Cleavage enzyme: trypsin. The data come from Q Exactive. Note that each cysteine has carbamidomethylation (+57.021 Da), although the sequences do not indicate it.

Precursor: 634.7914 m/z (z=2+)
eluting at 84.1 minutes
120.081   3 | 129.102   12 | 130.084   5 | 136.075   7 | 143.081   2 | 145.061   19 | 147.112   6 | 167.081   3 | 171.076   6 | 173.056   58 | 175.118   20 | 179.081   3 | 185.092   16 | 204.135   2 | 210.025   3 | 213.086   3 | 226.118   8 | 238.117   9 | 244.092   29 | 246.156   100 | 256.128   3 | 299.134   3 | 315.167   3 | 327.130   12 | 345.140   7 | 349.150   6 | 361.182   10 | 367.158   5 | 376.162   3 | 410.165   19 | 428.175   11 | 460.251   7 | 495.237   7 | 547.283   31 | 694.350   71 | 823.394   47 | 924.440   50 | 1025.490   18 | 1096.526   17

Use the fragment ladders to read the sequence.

Precursor record: m/z 634.7914 | charge 2+ | neutral mass 1267.568 Da.

y ladder, read from the C-terminal end, beginning with water plus a proton (19.018):
y1 175.118: +156.100 = R
y2 246.156: +71.038 = A
y3 361.182: +115.026 = D
y4 460.251: +99.069 = V
y5 547.283: +87.032 = S
y6 694.350: +147.067 = F
y7 823.394: +129.044 = E
y8 924.440: +101.046 = T
y9 1025.490: +101.050 = T
y10 1096.526: +71.036 = A
End of the y ladder to MH+: 172.05 = a gap, perhaps D + G

b series, reading in from the N-terminus, initial value a proton (1.007):
b ion 173.056: +172.049 = a gap, perhaps D + G
b ion 244.092: +71.036 = A
b ion 345.140: +101.048 = T

Putting the steps together: [172.049]ATTEFSVDAR. This is not a full sequence.

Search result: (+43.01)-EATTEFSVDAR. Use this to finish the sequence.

(+43.01)-E accounts for the 172.049 gap (calc. 172.048).
The peptide's calculated mass is 1267.568 Da.

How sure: 0.90
Peak identities: 246.156 = y2; 694.350 = y6; 173.056 = b1; 924.440 = y8; 823.394 = y7; 547.283 = y5; 244.092 = b2; 175.118 = y1; 145.061 = a1; 1025.490 = y9; 1096.526 = y10; 327.130 = b3-18; 428.175 = b4-18; 361.182 = y3; 460.251 = y4; 345.140 = b3; 120.081 = F immonium